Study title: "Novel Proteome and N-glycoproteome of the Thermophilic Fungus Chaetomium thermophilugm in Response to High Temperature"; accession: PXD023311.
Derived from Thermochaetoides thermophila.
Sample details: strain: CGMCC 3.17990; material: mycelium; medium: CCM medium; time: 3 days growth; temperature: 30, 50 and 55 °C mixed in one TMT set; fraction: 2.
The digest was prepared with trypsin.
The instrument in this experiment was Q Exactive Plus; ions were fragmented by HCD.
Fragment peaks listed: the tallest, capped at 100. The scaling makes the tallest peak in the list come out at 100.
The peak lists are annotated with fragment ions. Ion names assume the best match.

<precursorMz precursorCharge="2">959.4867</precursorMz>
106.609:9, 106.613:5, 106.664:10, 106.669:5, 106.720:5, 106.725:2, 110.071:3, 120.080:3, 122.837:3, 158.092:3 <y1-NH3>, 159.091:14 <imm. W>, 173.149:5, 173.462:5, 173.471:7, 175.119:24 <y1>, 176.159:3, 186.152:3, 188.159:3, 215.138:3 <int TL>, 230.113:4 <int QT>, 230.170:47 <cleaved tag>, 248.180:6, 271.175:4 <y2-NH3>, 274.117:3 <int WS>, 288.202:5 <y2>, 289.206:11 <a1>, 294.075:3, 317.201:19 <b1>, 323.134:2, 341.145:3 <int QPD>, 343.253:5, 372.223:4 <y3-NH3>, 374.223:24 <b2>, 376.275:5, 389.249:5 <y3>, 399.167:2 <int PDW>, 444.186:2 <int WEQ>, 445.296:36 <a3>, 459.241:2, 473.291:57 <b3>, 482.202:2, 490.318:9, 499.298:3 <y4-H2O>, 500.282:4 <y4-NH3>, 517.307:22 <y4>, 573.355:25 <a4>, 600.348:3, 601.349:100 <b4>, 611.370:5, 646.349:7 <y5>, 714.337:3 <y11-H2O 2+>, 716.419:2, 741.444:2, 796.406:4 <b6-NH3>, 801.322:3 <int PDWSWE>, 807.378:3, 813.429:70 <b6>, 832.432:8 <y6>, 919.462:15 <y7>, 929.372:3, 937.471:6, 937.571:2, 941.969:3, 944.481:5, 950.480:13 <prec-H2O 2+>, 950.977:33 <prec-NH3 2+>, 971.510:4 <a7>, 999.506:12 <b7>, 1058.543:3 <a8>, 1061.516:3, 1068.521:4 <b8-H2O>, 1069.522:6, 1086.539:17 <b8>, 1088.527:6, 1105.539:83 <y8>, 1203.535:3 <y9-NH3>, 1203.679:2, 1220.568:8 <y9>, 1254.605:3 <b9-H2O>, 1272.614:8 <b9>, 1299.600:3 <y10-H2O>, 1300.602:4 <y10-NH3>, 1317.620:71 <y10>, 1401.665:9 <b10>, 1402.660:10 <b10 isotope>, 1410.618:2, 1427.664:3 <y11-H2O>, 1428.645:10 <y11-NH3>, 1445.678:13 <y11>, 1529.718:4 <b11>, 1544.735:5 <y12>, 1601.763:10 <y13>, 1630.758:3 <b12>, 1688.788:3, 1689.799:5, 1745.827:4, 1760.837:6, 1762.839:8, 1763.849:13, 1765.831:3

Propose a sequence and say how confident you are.
[TMT6plex]-SGVQPDWSWEQTLR
Conf.: firm
Not ruled out: none

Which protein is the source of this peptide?
Uncharacterized protein (CTHT_0059960, G0SEW7, Chaetomium thermophilum), residues 163 to 176.

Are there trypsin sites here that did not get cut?
Zero.

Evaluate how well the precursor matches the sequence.
Using the theoretical m/z of 959.4865, one obtains an error of +0.3 ppm.

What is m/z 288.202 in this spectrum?
m/z 288.202 is labelled y2, which refers to the last 2 residues (LR), charge 1+.